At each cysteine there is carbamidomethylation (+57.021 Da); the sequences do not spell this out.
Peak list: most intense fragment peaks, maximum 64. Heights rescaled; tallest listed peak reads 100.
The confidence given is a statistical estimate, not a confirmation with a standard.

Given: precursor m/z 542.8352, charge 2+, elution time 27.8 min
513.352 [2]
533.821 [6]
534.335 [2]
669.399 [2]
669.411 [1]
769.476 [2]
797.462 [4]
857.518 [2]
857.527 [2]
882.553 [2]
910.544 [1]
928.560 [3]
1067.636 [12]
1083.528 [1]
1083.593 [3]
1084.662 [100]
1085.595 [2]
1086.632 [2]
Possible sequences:
1. RASLIQQIR (good)
Elemental formula: C46H85N17O13
Mass error: +4.2 ppm
Bonds covered: 5 of 8
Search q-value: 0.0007
Residues the ladder does not order: S3-Q6
Ion assignments: 857.518 y7, 928.560 y8, 669.399 b6, 797.462 b7, 910.544 b8, 882.553 a8, 533.821 p-H2O^2, 1084.662 p

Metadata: Source organism: Chryseobacterium nematophagum. Sample details: material: culture supernatant (secreted proteins); time: overnight culture; extract: TCA precipitation. The proteins underwent trypsin digestion. The instrument used was timsTOF HT.